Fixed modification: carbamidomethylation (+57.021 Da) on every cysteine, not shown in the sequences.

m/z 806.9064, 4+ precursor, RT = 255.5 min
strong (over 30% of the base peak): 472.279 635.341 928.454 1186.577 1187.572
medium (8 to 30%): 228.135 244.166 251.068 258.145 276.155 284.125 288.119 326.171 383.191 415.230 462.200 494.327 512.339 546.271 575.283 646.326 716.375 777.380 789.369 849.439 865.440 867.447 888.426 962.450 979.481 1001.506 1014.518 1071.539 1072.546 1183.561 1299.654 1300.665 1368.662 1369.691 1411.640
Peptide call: AFAGDIANQLATDAVQILGGNGFNTEYPVEK selected as M+1 (0.90)
Matched intensity: 46%
Protein: Medium-chain specific acyl-CoA dehydrogenase, mitochondrial (ACADM, P11310)
Position in protein: 359-389
Species: Homo sapiens
Neutral mass: 3223.596 Da (M+1 peak)
Order not shown by the fragments: A1-D5, N8-Q9, T12-L18, G19-N21, G22-F23, T25-E26, P28-V29, E30-K31
Explained peaks:
228.135: VQ internal
258.145: y2-H2O
276.155: y2
288.119: ATD internal
326.171: PVE internal
462.200: b5
472.279: y4
575.283: b6
635.341: y5
646.326: b7
865.440: y7
888.426: b9
962.450: y8-NH3
979.481: y8
1001.506: b10
1072.546: b11
1183.561: y10
1411.640: y13

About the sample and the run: The sample under study is from Homo sapiens. Experimental condition: material: colon mucosa biopsy; clinical group: rheumatoid arthritis, gastrointestinal healthy; method: label-free LC-MS/MS, Q Exactive Plus, positive DDA. Proteolysis was carried out with trypsin. Note that fragmentation was by HCD.